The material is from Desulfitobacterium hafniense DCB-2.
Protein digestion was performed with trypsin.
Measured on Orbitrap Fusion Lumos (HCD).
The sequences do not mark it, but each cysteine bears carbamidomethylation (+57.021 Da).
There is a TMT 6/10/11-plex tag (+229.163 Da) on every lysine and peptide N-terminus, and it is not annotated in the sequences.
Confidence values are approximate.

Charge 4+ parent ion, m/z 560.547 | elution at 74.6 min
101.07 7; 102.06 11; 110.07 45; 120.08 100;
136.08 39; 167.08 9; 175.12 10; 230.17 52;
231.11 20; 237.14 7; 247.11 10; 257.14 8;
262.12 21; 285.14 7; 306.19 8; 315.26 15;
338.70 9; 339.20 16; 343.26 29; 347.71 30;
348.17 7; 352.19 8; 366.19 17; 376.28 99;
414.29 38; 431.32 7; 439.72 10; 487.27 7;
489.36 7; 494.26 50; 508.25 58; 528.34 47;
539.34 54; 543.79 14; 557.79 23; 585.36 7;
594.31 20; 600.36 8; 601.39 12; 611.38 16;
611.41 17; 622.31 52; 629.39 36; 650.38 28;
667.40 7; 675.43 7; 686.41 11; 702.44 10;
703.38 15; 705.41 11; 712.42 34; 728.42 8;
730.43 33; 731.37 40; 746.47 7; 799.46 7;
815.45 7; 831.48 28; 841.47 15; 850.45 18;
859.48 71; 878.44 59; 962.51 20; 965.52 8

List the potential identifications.
YGSGHFHVEITDQYK (confidence 0.99)

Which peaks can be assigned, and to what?
376.28: y1+, 539.34: y2+, 667.40: y3+, 594.31: b4+, 731.37: b5+, 366.19: b5++, 878.44: b6+, 439.72: b6++, 508.25: b7++, 557.79: b8++, 622.31: b9++, 650.38: y3-NH3+, 703.38: a5+, 850.45: a6+, 237.14: int HV, 257.14: int HF-CO, 285.14: int HF, 101.07: imm(Q), 102.06: imm(E), 110.07: imm(H), 120.08: imm(F), 136.08: imm(Y), 230.17: intact tag